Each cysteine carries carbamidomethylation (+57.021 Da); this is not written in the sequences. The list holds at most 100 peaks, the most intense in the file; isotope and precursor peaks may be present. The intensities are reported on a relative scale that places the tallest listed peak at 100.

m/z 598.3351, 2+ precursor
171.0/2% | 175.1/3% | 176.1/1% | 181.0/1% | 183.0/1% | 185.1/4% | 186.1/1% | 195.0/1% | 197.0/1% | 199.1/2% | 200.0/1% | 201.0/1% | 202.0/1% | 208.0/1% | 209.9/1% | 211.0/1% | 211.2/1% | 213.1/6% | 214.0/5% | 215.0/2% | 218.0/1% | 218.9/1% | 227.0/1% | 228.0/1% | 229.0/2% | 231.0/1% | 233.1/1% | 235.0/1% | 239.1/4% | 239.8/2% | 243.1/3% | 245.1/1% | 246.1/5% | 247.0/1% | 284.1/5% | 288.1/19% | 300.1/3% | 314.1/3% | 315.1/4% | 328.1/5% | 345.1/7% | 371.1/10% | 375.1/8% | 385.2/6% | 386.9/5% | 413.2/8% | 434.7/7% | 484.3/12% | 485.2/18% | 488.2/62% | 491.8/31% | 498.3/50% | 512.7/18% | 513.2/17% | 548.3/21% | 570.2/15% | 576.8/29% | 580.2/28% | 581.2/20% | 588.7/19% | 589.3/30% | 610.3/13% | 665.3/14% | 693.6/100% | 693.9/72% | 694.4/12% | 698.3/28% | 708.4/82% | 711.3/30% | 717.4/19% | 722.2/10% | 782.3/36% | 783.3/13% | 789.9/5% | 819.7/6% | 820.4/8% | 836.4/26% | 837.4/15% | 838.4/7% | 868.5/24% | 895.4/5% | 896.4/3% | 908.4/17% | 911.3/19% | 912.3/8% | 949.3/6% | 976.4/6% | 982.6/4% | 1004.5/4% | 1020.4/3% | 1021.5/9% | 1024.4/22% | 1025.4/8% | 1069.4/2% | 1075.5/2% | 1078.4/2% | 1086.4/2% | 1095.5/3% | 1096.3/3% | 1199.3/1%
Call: (carb)-GLNCPLPILR (good)
Molecular formula: C52H90N16O14S; Calculated mass: 1194.6543 Da; Precursor error: +1.1 ppm; Backbone bonds with an ion: 7 of 9; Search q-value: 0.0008; Organism: Acidithiobacillus caldus; Measured neutral mass: 1194.656 Da; Residues whose order the peaks leave open: P5-L6, P7-I8
Peak annotations: 175.1 y1+, 288.1 y2+, 498.3 y4+, 708.4 y6+, 868.5 y7+, 434.7 y7++, 982.6 y8+, 491.8 y8++, 1095.5 y9+, 548.3 y9++, 328.1 b3+, 488.2 b4+, 698.3 b6+, 908.4 b8+, 1021.5 b9+, 1004.5 b9-NH3+, 300.1 a3+, 589.3 precursor-H2O++

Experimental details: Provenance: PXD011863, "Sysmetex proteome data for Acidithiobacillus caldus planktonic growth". Species of origin: Acidithiobacillus caldus. Sample details: material: planktonic cells. Protein cleavage by trypsin. Instrument for these spectra: LTQ Orbitrap Elite. Low-resolution MS/MS; allow 0.5 m/z on fragment masses.